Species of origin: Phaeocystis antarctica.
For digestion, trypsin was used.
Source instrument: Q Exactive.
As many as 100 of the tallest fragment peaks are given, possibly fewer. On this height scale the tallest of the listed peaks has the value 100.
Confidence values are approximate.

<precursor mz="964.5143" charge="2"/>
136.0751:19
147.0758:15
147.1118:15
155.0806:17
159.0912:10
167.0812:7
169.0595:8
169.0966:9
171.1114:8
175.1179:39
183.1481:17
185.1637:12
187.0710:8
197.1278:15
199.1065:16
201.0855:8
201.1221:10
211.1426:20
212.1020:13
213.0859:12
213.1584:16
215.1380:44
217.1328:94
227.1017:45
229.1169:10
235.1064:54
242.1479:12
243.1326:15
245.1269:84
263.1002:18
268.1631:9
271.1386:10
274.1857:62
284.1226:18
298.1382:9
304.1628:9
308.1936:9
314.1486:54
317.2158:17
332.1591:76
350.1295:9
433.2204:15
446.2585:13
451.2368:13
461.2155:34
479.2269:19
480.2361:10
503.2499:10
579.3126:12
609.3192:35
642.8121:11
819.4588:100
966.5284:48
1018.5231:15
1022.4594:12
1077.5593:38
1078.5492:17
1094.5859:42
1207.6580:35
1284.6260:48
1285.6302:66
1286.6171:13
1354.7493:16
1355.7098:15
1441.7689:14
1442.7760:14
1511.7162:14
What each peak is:
136.08	immonium Y
147.11	y1
215.14	a2
243.13	b2
314.15	int. PFS-H2O
317.22	y3
332.16	int. PFS
446.26	y4
479.23	int. PFSF
503.25	int. PIYE
609.32	y5
819.46	y7
966.53	y8
1077.56	y9-NH3
1094.59	y9
1207.66	y10
1354.75	y11
1441.77	y12
1442.78	y12 M+1
Best match: EIPFSFIQFPIYEGLK (99%)
Formula: C96H138N18O24
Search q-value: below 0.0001
Residues the ladder does not order: E1-I2, P3-F4, P10-I11, G14-L15